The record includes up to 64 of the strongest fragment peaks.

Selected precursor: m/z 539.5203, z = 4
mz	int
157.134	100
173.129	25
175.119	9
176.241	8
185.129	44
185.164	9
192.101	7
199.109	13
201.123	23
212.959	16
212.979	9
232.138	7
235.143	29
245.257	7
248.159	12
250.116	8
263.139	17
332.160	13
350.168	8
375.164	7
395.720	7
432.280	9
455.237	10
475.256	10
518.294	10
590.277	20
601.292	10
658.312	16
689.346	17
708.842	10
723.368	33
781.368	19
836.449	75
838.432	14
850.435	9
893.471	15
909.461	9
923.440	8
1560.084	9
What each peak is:
838.432: y7
909.461: y8 +A
455.237: y8++
601.292: y10++ +YE
658.312: y11++ +N
708.842: y12++ +T
263.139: b2 +YV
350.168: b3 +S
781.368: y13-H2O++
332.160: b3-H2O
235.143: a2
Suggested sequence: YVSLIYTNYEAGKEDYVK 0.90
Formula: C100H147N21O32
Share of listed intensity explained: 23%
Cleavages seen: 7 of 17
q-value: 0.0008
Measured neutral mass: 2154.052 Da

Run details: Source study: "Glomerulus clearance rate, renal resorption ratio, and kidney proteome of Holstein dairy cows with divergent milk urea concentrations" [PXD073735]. Taxon: Bos taurus. The sample: strain: German Holstein; material: kidney cortex and medulla; medium: total mixed ration, 15% crude protein. Digest: trypsin. Tandem mass spectra were obtained on Q Exactive HF.